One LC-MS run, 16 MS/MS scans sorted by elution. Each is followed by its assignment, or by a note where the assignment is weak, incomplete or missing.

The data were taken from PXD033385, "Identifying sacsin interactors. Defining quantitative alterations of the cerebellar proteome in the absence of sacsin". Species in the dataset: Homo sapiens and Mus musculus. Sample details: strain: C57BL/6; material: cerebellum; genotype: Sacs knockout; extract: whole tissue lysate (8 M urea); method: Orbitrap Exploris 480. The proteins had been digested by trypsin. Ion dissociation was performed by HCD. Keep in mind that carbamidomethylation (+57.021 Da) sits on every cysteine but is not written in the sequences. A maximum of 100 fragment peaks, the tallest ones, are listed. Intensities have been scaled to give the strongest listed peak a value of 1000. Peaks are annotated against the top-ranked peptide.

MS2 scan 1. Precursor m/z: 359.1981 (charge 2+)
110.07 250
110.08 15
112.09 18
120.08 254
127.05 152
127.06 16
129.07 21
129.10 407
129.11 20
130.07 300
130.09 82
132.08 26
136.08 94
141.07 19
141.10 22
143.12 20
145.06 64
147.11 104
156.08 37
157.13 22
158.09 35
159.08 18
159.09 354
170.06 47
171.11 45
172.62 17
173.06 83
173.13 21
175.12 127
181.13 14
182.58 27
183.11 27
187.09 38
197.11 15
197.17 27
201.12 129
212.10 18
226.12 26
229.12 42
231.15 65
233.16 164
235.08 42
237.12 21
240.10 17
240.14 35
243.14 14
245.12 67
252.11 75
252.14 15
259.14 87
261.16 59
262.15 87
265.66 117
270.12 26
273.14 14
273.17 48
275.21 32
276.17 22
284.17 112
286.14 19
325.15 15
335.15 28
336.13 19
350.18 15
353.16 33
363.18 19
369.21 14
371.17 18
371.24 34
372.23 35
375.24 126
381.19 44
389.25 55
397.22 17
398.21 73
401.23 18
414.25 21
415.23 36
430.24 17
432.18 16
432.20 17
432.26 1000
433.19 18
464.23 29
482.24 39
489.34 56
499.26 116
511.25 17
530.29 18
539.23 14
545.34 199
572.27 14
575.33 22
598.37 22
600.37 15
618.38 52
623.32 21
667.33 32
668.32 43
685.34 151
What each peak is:
175.12: y1 +R
262.15: y2 +S
375.24: y3 +L
432.26: y4 +G
545.34: y5 +I
273.17: y5^2
173.06: b2 +GD
286.14: b3 +I
158.09: y1-NH3
245.12: y2-NH3
414.25: y4-H2O
415.23: y4-NH3
325.15: b4-H2O
145.06: a2
112.09: R-NH3 immonium
129.11: R immonium
Proposed peptide: GDIGLSR, moderate

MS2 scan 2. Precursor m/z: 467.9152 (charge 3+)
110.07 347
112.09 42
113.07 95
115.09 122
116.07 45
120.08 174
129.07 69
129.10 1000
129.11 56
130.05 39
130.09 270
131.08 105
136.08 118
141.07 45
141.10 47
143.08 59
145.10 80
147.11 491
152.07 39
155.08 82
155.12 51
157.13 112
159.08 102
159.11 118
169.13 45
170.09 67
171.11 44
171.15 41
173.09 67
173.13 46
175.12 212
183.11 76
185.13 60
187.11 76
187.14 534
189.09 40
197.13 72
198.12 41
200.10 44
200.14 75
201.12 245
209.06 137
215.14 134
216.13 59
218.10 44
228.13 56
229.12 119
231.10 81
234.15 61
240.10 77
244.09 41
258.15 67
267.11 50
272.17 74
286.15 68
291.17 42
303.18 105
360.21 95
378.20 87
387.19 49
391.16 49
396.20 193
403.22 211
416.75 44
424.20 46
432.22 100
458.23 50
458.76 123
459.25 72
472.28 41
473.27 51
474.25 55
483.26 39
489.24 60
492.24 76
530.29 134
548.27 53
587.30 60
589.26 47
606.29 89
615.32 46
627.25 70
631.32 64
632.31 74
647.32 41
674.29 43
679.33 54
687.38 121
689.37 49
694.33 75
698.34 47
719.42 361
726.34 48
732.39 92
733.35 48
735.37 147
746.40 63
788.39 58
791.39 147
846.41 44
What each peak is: nothing assigned
Proposed peptide: unidentified

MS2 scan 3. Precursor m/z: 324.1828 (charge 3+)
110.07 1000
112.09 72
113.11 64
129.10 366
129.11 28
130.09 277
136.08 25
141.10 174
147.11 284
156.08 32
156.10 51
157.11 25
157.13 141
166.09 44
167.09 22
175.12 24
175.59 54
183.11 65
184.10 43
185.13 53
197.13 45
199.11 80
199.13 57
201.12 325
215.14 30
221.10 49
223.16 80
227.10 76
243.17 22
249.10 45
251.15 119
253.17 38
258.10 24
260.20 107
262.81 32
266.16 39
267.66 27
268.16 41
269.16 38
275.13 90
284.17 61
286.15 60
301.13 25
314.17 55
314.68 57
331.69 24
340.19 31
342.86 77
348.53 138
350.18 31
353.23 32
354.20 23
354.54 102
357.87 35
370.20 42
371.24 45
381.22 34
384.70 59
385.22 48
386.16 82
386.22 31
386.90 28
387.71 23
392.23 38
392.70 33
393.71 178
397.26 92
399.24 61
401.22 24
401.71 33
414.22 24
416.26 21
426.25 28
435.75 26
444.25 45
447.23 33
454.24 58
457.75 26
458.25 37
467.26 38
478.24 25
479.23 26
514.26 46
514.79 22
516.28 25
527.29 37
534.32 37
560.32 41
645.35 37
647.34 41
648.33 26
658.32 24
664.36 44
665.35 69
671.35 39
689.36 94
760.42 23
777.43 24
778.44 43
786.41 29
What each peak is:
147.11: y1 +K
284.17: y2 +H
447.23: y3 +Y
560.32: y4 +L
689.36: y5 +E
786.41: y6 +P
393.71: y6^2
262.81: y6^3
185.13: b2 +IA
129.10: y1-H2O
130.09: y1-NH3
266.16: y2-H2O
671.35: y5-H2O
384.70: y6-H2O^2
157.13: a2
340.19: int PEL
414.22: int LYH
110.07: H immonium
136.08: Y immonium
Proposed peptide: IAPELYHK, strong
Mods: none
Error: -1.8 ppm

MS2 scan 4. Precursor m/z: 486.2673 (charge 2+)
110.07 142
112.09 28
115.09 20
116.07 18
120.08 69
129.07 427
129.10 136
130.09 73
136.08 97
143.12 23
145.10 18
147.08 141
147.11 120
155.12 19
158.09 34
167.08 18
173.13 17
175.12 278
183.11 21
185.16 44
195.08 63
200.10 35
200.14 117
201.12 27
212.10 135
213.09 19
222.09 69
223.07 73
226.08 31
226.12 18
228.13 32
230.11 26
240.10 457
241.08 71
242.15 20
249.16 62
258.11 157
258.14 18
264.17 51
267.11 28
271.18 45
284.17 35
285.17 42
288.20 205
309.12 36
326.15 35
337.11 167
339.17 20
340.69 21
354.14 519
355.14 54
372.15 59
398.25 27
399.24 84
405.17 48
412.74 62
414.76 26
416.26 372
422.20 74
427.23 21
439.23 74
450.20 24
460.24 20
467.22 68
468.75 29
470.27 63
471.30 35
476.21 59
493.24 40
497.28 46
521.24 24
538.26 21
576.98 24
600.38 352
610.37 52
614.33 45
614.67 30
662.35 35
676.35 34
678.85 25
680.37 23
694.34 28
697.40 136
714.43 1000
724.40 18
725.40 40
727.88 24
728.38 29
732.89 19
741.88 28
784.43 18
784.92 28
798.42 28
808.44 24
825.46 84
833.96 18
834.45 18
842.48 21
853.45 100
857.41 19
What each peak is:
175.12: y1 +R
288.20: y2 +L
416.26: y3 +Q
600.38: y5 +LA
714.43: y6 +N
842.48: y7 +Q
258.11: b2 +EQ
372.15: b3 +N
158.09: y1-NH3
271.18: y2-NH3
398.25: y3-H2O
399.24: y3-NH3
470.27: y4-NH3
697.40: y6-NH3
825.46: y7-NH3
240.10: b2-H2O
241.08: b2-NH3
354.14: b3-H2O
467.22: b4-H2O
538.26: b5-H2O
230.11: a2
200.10: int AQ
200.14: int NL-CO
228.13: int NL
242.15: int QL
427.23: int QNLA
112.09: R-NH3 immonium
Proposed peptide: EQNLAQLR, strong
Mods: none
Error: +0.5 ppm
Protein match: Medium-chain acyl-CoA ligase ACSF2, mitochondrial (Acsf2, Q8VCW8)

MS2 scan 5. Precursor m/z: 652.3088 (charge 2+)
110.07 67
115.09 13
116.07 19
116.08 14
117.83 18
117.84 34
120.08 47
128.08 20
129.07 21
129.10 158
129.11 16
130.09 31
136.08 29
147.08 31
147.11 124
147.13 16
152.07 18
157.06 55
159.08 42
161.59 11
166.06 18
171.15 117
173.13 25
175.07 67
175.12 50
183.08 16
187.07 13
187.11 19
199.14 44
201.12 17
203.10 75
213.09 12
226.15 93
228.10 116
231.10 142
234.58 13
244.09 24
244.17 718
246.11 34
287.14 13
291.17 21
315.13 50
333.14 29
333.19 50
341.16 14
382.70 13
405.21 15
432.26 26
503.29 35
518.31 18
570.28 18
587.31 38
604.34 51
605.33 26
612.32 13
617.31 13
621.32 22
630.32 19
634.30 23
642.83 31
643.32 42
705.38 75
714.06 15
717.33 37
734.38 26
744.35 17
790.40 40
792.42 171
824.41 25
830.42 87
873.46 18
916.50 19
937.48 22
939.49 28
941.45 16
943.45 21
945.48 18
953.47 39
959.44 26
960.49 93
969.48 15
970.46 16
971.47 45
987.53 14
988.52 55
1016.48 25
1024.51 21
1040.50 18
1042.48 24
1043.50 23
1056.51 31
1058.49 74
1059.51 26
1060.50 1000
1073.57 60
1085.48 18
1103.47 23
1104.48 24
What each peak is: nothing assigned
Proposed peptide: unknown
Part of the spectrum fits: TEISFRPNDPK, 2+, precursor 652.34. Ions: y1 147.11, b2 231.10, y2 244.17, b6 734.38, y7 873.46, b8 945.48, y8 960.49, b9 1060.50, y9 1073.57

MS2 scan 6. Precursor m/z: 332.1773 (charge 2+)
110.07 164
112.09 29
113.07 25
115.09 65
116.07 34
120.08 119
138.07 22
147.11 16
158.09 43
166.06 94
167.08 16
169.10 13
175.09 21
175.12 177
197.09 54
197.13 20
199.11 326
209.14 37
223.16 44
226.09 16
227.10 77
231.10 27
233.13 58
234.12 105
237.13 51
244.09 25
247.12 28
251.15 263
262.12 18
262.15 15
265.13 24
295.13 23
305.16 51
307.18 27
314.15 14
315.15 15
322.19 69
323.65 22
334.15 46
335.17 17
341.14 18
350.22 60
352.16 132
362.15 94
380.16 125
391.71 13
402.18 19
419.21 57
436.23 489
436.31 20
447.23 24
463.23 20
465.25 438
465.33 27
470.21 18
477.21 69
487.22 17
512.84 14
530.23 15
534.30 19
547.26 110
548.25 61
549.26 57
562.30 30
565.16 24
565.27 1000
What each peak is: nothing assigned
Proposed peptide: no confident match

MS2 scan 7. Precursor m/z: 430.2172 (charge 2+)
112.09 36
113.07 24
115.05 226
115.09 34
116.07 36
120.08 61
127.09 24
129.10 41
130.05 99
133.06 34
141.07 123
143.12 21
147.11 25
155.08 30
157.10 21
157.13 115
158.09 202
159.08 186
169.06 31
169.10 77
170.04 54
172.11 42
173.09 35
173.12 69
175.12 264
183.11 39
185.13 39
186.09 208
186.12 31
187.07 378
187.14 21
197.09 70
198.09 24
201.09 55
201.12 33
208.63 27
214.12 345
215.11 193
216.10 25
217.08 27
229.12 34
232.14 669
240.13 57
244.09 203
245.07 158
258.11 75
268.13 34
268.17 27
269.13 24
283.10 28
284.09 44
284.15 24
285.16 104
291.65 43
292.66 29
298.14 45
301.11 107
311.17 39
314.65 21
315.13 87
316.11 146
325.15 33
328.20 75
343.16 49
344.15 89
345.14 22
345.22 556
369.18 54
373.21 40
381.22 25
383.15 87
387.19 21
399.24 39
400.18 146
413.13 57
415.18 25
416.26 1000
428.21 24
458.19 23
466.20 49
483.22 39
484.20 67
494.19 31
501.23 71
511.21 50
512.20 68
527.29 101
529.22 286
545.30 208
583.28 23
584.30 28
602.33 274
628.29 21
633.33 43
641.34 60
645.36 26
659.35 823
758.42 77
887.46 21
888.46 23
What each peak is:
175.12: y1 +R
232.14: y2 +G
345.22: y3 +I
602.33: y6 +AEG
659.35: y7 +G
201.09: b2 +EA
258.11: b3 +G
458.19: b5 +AE
628.29: b7 +GI
158.09: y1-NH3
215.11: y2-NH3
328.20: y3-NH3
292.66: y6-H2O^2
641.34: y7-H2O
173.09: a2
112.09: R-NH3 immonium
Proposed peptide: EAGAEGIGR, weak
Likely co-fragmented peptide: VNADEVGGEALGR, 3+, precursor 429.55. Ions: b2 214.12, b3 285.16, b4 400.18, y4 416.26, b5 529.22, y5 545.30, y9 887.46

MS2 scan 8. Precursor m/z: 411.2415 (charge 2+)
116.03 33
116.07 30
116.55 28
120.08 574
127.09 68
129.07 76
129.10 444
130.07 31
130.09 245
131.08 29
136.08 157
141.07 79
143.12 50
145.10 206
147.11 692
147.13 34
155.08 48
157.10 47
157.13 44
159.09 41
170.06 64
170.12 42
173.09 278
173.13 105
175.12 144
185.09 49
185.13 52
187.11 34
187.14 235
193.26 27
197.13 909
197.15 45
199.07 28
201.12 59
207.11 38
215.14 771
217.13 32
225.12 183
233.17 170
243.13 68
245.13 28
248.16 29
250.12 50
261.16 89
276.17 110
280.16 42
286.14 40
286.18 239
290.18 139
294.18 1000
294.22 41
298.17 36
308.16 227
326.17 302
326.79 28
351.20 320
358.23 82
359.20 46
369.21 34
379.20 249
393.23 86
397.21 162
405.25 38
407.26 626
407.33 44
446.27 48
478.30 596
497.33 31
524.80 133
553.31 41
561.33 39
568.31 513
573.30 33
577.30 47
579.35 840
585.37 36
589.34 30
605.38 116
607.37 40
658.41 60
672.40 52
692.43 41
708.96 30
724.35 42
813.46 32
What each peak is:
147.11: y1 +K
294.18: y2 +F
407.26: y3 +L
478.30: y4 +A
579.35: y5 +T
290.18: y5^2
692.43: y6 +L
243.13: b2 +EL
129.10: y1-H2O
130.09: y1-NH3
276.17: y2-H2O
225.12: b2-H2O
326.17: b3-H2O
397.21: b4-H2O
215.14: a2
145.10: int TA-CO
155.08: int TA-H2O
157.13: int AL-CO
173.09: int TA
185.13: int AL
233.17: int LF-CO
261.16: int LF
286.18: int LTA
120.08: F immonium
Proposed peptide: ELTALFK, strong
Mods: none
Error: -1.2 ppm

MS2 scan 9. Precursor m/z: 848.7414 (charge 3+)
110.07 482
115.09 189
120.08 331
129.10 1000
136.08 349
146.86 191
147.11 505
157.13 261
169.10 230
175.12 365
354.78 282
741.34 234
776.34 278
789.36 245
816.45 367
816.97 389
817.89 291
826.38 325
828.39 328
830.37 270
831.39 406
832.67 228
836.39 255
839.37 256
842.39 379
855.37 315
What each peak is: nothing assigned
Proposed peptide: not identified

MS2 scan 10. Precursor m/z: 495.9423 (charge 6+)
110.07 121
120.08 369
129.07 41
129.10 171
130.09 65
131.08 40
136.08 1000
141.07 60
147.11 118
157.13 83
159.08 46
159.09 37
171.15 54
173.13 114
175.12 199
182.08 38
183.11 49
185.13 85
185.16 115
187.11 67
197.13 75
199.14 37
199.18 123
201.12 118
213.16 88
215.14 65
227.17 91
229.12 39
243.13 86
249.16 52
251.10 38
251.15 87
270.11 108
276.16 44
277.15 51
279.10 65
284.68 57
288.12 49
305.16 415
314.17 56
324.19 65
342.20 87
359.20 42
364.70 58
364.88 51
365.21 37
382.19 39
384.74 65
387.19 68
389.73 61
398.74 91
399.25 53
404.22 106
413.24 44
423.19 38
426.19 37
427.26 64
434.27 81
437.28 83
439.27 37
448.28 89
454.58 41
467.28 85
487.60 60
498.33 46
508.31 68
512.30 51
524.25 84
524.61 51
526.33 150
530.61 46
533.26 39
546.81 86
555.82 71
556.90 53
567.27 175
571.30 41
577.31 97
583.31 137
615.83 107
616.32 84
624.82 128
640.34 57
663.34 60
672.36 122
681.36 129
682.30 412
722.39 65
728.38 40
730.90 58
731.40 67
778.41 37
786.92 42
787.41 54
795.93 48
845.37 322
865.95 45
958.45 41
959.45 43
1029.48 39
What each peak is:
175.12: y1 +R
305.16: y4^2 +YRD
624.82: y10^2
681.36: y11^2 +I
454.58: y11^3
730.90: y12^2 +V
487.60: y12^3
530.61: y13^3 +E
583.31: y15^3 +GT
398.74: b7^2
448.28: b8^2 +V
512.30: b9^2 +Q
555.82: b10^2 +S
615.83: y10-H2O^2
616.32: y10-NH3^2
672.36: y11-H2O^2
722.39: y12-NH3^2
786.92: y13-NH3^2
865.95: y15-NH3^2
389.73: b7-H2O^2
439.27: b8-H2O^2
546.81: b10-H2O^2
270.11: int GTE-H2O
288.12: int GTE
387.19: int GTEV
136.08: Y immonium
731.40: y12^2 iso1
Proposed peptide: RDKPVTVVQSIGTEVIGTLRPDYRDR, strong
Mods: none
Error: +1.8 ppm
Likely co-fragmented peptide: ELVLALYDYQEK, 3+, precursor 495.26. Ions: y1 147.11, b2 243.13, y2 276.16, b3 342.20, b5 526.33, y4 567.27, y5 682.30, y6 845.37, y7 958.45, y8 1029.48

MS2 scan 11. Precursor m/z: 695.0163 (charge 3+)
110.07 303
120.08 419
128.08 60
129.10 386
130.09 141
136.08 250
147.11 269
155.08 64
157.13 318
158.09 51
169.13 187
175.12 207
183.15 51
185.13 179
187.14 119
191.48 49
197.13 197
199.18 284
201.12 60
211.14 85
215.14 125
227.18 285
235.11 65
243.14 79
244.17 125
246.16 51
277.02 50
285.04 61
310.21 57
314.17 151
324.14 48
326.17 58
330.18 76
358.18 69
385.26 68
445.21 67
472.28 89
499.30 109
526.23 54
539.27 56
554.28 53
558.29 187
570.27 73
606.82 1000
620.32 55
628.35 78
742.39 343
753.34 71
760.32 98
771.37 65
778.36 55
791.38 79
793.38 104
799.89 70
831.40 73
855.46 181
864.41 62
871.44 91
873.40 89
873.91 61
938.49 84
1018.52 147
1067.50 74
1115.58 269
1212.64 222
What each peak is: nothing assigned
Proposed peptide: unassigned

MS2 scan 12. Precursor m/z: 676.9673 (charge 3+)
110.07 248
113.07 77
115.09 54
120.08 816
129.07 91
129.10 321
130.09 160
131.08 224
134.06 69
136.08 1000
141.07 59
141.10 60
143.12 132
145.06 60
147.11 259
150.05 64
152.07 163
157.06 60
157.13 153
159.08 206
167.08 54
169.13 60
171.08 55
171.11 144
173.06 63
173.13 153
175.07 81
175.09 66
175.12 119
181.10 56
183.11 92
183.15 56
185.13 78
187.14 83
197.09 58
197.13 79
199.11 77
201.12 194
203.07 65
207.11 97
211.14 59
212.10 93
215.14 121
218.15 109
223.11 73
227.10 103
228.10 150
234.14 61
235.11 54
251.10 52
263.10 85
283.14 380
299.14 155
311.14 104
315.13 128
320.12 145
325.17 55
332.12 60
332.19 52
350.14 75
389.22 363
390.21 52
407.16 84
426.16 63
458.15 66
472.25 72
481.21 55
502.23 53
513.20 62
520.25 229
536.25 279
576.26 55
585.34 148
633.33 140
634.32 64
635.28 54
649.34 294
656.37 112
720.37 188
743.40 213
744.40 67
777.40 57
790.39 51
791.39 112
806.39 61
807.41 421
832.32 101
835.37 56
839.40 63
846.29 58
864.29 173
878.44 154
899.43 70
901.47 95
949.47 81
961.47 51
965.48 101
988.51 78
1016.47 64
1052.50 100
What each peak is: nothing assigned
Proposed peptide: no peptide assigned

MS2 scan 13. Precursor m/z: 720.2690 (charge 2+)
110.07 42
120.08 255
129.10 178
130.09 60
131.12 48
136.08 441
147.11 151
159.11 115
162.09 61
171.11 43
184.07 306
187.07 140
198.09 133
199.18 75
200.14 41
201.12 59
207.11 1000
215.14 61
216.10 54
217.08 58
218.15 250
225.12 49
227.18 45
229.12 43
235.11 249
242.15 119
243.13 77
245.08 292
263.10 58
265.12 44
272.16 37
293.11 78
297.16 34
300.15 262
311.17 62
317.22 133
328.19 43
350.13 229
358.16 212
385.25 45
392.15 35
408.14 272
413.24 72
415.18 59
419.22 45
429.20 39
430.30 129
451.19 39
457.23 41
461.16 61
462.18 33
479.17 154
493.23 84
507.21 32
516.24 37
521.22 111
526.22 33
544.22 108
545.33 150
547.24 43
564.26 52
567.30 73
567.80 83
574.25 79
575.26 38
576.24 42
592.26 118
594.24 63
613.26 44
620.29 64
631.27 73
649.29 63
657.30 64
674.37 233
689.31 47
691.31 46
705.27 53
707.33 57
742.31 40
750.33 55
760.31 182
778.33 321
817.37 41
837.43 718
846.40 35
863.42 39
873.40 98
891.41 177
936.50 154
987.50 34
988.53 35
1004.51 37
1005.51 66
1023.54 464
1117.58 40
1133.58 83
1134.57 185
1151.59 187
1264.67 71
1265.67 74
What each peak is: nothing assigned
Proposed peptide: no peptide assigned

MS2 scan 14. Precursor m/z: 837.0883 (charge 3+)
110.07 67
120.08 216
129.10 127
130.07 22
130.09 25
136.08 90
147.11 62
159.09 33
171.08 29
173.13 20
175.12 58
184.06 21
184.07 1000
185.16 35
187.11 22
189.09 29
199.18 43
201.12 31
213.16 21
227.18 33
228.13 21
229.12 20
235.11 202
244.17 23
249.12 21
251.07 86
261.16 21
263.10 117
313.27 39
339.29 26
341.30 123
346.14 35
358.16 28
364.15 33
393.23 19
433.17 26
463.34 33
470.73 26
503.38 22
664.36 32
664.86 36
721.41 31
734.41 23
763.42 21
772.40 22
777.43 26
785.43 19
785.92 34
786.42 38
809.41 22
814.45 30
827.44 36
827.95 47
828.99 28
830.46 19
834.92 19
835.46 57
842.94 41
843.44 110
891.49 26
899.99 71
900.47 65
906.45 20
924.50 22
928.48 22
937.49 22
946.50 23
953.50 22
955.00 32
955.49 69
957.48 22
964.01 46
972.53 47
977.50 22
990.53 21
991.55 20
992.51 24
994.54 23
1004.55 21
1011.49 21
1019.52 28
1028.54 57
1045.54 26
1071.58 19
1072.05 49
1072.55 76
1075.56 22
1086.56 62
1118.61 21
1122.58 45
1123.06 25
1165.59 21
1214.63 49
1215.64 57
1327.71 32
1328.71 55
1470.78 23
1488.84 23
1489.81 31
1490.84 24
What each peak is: nothing assigned
Proposed peptide: unidentified
Part of the spectrum fits: DFTSEQIDEILQNHTEIVFAR, 3+, precursor 835.75. Ions: y1 175.12, b2 263.10, b3 364.15, y3 393.23, y7 835.46, y8 972.53, y10 1214.63, y11 1327.71

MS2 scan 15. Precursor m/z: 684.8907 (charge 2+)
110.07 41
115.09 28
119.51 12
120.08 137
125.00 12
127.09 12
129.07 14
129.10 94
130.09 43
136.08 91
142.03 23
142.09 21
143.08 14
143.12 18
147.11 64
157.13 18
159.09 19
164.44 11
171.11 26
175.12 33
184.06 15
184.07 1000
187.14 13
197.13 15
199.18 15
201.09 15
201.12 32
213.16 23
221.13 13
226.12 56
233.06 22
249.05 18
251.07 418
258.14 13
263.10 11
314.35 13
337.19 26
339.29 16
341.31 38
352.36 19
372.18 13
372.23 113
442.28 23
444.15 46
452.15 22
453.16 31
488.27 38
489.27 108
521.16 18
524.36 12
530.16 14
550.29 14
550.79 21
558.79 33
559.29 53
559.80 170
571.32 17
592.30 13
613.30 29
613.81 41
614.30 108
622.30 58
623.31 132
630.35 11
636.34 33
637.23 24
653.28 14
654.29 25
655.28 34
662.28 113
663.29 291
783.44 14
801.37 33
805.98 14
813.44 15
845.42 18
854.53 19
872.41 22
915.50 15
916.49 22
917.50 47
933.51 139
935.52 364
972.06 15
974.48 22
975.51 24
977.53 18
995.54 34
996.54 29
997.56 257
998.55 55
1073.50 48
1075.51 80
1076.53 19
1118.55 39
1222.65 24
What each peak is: nothing assigned
Proposed peptide: no confident match

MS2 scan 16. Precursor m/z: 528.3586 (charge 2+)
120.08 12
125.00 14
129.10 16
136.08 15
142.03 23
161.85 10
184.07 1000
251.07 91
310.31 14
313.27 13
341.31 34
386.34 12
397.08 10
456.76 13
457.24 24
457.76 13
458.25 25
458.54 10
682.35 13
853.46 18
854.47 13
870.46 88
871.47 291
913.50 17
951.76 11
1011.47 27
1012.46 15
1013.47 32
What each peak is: nothing assigned
Proposed peptide: not identified